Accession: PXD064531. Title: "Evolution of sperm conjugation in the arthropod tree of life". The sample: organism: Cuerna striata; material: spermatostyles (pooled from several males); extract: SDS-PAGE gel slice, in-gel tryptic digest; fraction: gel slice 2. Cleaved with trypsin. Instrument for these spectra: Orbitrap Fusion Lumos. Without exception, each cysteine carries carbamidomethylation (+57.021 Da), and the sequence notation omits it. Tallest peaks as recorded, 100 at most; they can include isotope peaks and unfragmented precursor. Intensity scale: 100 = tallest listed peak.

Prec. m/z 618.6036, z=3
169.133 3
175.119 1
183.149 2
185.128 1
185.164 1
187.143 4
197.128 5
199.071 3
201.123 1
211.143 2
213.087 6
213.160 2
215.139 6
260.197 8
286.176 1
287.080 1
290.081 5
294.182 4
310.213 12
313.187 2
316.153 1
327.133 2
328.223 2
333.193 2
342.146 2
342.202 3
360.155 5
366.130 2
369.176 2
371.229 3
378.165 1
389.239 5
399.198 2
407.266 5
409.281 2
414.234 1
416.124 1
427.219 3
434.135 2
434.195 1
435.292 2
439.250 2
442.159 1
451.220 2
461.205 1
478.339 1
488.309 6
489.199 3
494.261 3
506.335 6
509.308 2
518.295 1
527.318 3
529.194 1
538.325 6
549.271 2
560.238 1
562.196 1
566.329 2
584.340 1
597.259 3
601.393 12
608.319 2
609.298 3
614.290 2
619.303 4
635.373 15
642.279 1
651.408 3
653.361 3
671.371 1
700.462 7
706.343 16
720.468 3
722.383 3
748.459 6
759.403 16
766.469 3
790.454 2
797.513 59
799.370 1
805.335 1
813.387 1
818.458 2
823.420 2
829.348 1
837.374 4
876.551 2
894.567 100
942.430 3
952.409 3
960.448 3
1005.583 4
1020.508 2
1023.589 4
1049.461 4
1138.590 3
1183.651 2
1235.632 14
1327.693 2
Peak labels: 494.261 [y4]; 609.298 [y5 +N[+0.9840]]; 706.343 [y6 +P]; 837.374 [y7 +M]; 952.409 [y8 +D]; 1049.461 [y9 +P]; 201.123 [b2 +LS]; 316.153 [b3 +D]; 642.279 [b5 +YY]; 805.335 [b6 +Y]; 461.205 [b4-H2O]
Assignment: LSDYYYPDMPN[+0.9840]FEAK 85%
Modified residues: deamidation on N11
Formula: C86H116N16O28S
Mass error: +1.3 ppm
Explained intensity: 8%
Neutral mass: 1852.789 Da